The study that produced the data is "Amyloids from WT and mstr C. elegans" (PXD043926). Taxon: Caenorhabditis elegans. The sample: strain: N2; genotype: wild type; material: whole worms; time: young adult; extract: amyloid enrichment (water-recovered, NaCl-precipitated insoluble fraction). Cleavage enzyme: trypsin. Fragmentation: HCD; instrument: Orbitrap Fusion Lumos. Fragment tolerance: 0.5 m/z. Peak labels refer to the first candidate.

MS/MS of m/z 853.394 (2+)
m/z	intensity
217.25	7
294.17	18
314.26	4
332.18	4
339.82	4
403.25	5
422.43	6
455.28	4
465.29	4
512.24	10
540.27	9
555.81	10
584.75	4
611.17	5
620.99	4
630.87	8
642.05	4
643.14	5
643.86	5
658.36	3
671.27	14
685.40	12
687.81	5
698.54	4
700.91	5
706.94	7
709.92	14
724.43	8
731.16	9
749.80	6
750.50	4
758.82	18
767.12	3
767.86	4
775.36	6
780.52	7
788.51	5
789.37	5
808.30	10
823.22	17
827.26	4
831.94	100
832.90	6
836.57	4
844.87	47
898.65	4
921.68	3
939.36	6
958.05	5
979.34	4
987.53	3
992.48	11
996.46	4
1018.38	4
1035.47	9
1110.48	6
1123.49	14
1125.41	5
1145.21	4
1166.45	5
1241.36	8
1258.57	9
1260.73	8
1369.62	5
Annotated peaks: y2 +FK = 294.17, y3 +K[Carbamyl] = 465.29, y8 = 1035.47, y9 +M = 1166.45, y11²⁺ +AH = 687.81, y12²⁺ +S = 731.16, b3 +LMS = 332.18, b4 +A = 403.25, b5 +H = 540.27, b6 +M = 671.27, b7 +H = 808.30, b8 +M = 939.36, b9 +G = 996.46, b10 +N = 1110.48, b10²⁺ = 555.81, b11 +M = 1241.36, y8-NH3 = 1018.38, b3-H2O = 314.26, a2 = 217.25, a5 = 512.24
Assignment: LMSAHMHMGNMK[Carbamyl]FK (90%)
Mods: carbamylation on K12 | Share of listed intensity explained: 27% | Measured neutral mass: 1704.773 Da | Order not fixed by the main ion series: L1-M2, F13-K14